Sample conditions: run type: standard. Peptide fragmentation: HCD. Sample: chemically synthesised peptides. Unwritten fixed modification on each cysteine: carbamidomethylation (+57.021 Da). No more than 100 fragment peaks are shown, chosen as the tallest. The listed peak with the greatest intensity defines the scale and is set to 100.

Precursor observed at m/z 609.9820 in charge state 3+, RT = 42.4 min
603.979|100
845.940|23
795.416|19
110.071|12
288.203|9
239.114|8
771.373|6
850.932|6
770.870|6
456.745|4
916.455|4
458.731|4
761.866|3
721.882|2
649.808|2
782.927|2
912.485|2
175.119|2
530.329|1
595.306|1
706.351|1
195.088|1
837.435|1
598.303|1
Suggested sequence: HTFLRWAPCEIELR
Estimated confidence: 99%
Modified residues: only the fixed ones; Chemical formula: C83H126N24O21S; Theoretical neutral mass: 1826.9250 Da; Order not shown by the fragments: L4-A7, P8-E10
Annotation: 175.12 -> y1 | 288.20 -> y2 | 530.33 -> y4 | 916.46 -> y7 | 458.73 -> y7++ | 721.88 -> y11++ | 795.42 -> y12++ | 845.94 -> y13++ | 239.11 -> b2 | 912.49 -> b7 | 456.75 -> b7++ | 649.81 -> b10++ | 706.35 -> b11++ | 770.87 -> b12++ | 761.87 -> b12-H2O++ | 603.98 -> precursor-H2O+++ | 110.07 -> Imm-H | 771.37 -> b12++ isotope